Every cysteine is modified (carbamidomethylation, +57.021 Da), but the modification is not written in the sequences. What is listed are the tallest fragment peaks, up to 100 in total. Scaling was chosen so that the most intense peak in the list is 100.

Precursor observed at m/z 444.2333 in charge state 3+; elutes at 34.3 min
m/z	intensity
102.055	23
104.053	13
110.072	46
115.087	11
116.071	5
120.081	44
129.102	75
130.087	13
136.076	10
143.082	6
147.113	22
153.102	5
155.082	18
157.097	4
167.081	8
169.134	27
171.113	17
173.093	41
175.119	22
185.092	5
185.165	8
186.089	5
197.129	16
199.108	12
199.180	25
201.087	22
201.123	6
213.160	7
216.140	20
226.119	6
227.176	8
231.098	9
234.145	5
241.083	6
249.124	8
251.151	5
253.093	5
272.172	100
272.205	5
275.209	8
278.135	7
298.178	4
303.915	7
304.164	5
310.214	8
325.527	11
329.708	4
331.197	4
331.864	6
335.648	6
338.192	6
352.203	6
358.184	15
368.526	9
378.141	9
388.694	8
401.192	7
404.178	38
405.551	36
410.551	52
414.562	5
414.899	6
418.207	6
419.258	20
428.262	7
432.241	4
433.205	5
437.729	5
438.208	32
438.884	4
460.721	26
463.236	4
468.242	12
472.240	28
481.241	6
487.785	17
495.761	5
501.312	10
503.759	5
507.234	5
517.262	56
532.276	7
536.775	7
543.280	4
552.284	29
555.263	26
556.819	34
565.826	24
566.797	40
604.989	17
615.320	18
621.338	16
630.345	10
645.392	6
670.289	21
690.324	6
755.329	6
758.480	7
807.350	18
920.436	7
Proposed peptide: TPVLLHDHNER (prob. 99%)
Modified residues: none | Chemical formula: C57H91N19O18 | Monoisotopic mass: 1329.6789 Da | Mass error: -0.7 ppm | Source protein: Aminoacylase-1 (Acy1, Q99JW2) | Location: 368-378 | Residues the ladder does not order: none
What each peak is: 102.055 Imm-E | 110.072 Imm-H | 171.113 a2 | 175.119 y1 | 199.108 b2 | 278.135 y4++ | 298.178 b3 | 304.164 y2 | 310.214 internal-PVL | 335.648 y5++ | 404.178 y6++ | 410.551 y10+++ | 418.207 y3 | 460.721 y7++ | 517.262 y8++ | 555.263 y4 | 566.797 y9++ | 615.320 y10++ | 670.289 y5 | 807.350 y6 | 920.436 y7

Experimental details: Source species: Mus musculus. Sample conditions: genotype: wild type; health: healthy. Proteins were proteolysed with trypsin. The instrument was Q Exactive HF-X, and the fragmentation method was HCD.